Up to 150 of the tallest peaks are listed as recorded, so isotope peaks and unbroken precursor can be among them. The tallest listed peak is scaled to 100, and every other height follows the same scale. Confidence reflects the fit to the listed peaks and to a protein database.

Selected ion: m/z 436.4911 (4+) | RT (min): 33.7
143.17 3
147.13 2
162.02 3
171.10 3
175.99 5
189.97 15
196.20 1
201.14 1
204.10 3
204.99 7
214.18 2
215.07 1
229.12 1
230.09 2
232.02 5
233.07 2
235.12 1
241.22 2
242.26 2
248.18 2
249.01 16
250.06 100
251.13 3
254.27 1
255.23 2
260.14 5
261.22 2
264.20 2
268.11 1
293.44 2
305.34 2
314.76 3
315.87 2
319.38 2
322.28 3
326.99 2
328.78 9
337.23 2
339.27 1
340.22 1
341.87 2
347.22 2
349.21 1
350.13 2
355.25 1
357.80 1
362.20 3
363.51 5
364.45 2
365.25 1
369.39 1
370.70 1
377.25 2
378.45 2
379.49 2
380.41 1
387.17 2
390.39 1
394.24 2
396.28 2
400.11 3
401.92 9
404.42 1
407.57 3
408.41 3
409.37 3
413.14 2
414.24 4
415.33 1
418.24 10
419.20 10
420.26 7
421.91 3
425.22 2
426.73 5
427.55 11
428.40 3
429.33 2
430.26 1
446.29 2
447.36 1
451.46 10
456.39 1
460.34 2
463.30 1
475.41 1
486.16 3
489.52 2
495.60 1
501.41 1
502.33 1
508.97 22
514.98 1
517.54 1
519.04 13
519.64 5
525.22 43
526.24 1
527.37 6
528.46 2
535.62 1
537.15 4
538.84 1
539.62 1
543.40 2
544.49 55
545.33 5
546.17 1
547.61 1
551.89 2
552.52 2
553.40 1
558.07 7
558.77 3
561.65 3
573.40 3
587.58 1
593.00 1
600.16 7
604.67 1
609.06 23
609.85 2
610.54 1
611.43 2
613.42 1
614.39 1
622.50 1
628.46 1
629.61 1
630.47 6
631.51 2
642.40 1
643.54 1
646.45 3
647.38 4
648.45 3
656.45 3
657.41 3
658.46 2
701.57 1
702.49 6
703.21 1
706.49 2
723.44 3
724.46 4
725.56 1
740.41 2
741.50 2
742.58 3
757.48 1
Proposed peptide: AVRSLEADVYHLELK
Chance of being right: 99%
Calculated mass: 1741.9363 Da; Cleavages seen: 8 of 14; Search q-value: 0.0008; Protein: Carbamoyl phosphate synthase pyrimidine-specific large chain (pyrAB, P25994); Position in protein: 396-410; Protein's organism: Bacillus subtilis; Precursor neutral mass: 1741.935 Da
Peak labels:
171.10: b2
260.14: y2
328.78: b6++
401.92: y6++
414.24: b4
415.33: b4 iso1
451.46: y7++
508.97: y8++
525.22: y13+++
527.37: b5
528.46: b5 iso1
544.49: y9++
609.06: y10++

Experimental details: Sample from Bacillus subtilis subsp. subtilis str. 168. Sample details: strain: 168 trp+; material: cells (intracellular proteins); extract: Lys-C digest; method: LTQ Orbitrap Elite, CID. The method of fragmentation was CID. Expect fragment mass errors of up to 0.5 m/z.